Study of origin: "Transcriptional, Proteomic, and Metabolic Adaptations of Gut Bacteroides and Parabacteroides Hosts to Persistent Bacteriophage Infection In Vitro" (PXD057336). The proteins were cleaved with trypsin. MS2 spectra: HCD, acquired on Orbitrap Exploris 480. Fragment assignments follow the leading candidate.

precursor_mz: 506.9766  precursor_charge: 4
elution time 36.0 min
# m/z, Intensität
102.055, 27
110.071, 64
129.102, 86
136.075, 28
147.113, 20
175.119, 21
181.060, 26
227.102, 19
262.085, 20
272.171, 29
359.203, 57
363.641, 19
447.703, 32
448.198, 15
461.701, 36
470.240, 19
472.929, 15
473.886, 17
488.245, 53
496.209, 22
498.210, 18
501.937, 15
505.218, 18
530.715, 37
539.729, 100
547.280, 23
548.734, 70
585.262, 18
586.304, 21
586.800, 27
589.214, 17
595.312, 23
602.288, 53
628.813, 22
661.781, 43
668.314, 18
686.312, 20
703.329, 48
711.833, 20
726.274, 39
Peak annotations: y1 +R at 175.119 | y2 +P at 272.171 | y3 +S at 359.203 | y4 +E at 488.245 | y5 +N at 602.288 | y6 +T at 703.329 | b5 at 589.214 | b6 +H at 726.274 | b6++ at 363.641 | b8++ +PV at 461.701 | b9++ +S at 505.218 | b10++ +S at 548.734 | b12++ +PE at 661.781 | y4-H2O at 470.240 | y5-NH3 at 585.262 | y6-NH3 at 686.312 | b9-H2O++ at 496.209 | b10-H2O++ at 539.729 | internal PE at 227.102 | imm(E) at 102.055 | imm(H) at 110.071 | imm(Y) at 136.075
Likeliest peptide: HGYAC[Carbamidomethyl]HPVSSPETNESPR
Conf.: 0.99
Elemental formula: C84H125N27O30S; Calculated mass: 2023.8806 Da; Precursor error: -1.6 ppm; Cleavages seen: 11 of 17; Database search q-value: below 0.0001; Observed mass: 2023.877 Da; Order taken from the database: H1-C5, P7-V8, P11-E12